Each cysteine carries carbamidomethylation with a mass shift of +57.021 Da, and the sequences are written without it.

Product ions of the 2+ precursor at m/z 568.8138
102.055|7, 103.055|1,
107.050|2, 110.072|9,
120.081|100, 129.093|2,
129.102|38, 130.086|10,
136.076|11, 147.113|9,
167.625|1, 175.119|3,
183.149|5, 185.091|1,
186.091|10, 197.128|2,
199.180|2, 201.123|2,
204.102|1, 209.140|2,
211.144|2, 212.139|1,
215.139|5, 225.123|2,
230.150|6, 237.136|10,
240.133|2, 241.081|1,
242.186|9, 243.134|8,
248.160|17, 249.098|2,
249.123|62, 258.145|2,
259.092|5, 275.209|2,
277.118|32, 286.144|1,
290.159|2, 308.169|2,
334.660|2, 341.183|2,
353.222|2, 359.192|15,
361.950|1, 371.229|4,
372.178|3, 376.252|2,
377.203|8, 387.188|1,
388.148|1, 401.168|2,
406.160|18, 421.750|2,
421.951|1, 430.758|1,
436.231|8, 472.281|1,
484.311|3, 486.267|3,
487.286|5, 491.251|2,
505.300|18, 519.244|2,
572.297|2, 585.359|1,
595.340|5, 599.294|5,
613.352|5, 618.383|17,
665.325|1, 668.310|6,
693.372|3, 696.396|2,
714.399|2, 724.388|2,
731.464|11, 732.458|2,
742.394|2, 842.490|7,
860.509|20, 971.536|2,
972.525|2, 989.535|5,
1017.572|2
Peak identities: y1 at 147.113; y2 at 248.160; y3 at 377.203; y4 at 505.300; y5 at 618.383; y6 at 731.464; y7 at 860.509; y7++ at 430.758; b2 at 277.118; b3 at 406.160; b4 at 519.244; y1-H2O at 129.102; y1-NH3 at 130.086; y2-H2O at 230.150; y3-H2O at 359.192; y4-H2O at 487.286; y7-H2O at 842.490; y7-H2O++ at 421.750; y8-H2O at 971.536; y8-NH3 at 972.525; b3-H2O at 388.148; b7-H2O++ at 436.231; a2 at 249.123; a4 at 491.251; int. EI-CO at 215.139; int. EI-H2O at 225.123; int. KE-H2O at 240.133; int. EE-H2O at 241.081; int. IK at 242.186; int. EI at 243.134; int. KE at 258.145; int. EE at 259.092; int. IKE at 371.229; int. EEI at 372.178; int. EIIK at 484.311; imm(E) at 102.055; imm(F) at 120.081
Suggested sequence: FEEIIKETK 99%
PTMs: none
Molecular formula: C52H85N11O17
Error: +0.5 ppm
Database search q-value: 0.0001
Precursor neutral mass: 1135.613 Da
Stretches of unproven order: F1-E2

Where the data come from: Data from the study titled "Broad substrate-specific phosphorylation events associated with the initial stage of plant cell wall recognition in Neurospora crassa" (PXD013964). The sample derives from Neurospora crassa. Recorded for this sample: strain: FGSC 2489; genotype: wild type; medium: Vogel's salts, pre-grown on 2% sucrose; treatment: glucomannodextrins; dose: 2 mM; time: 2 minute. Protease used: trypsin. Spectra were acquired on Q Exactive.